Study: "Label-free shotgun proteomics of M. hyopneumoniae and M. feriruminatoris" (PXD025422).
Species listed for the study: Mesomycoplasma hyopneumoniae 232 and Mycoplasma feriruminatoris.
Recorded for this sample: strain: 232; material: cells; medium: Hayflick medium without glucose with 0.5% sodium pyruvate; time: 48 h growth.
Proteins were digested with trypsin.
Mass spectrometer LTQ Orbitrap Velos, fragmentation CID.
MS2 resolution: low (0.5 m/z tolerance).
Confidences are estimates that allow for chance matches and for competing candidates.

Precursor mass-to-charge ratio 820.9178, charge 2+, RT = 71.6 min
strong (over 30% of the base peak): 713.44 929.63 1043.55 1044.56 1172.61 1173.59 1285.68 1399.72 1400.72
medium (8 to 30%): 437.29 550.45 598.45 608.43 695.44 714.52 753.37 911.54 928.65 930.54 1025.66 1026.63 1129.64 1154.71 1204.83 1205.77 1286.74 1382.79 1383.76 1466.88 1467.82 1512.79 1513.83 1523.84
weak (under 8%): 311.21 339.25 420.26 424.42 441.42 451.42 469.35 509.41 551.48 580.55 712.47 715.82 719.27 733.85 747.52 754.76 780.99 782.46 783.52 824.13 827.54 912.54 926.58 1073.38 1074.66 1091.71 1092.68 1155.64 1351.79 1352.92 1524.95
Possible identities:
1. KLNLENESYIFDR - 99%
Error: +0.3 ppm
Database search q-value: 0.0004
Source protein: Large ribosomal subunit protein uL18 (rplR, Q601J8)
Position in protein: 86-98
Precursor neutral mass: 1639.821 Da
Peak labels:
339.25,b3-NH3
420.26,y3-NH3
437.29,y3
441.42,a4
451.42,b4-H2O
469.35,b4
550.45,y4
551.48,y4 isotope
580.55,b5-H2O
598.45,b5
695.44,b6-NH3 or y5-H2O
712.47,b6
713.44,y5
714.52,y5 isotope
782.46,y6-H2O
911.54,b8-NH3 or y7-H2O
928.65,b8
929.63,y7
930.54,y7 isotope
1026.63,y8-NH3
1043.55,y8
1044.56,y8 isotope
1074.66,b9-NH3
1091.71,b9
1172.61,y9
1173.59,y9 isotope
1204.83,b10
1205.77,b10 isotope
1285.68,y10
1286.74,y10 isotope
1351.79,b11
1352.92,b11 isotope
1382.79,y11-NH3
1383.76,y11-NH3 isotope
1399.72,y11
1400.72,y11 isotope
1466.88,b12
1467.82,b12 isotope
1512.79,y12
1513.83,y12 isotope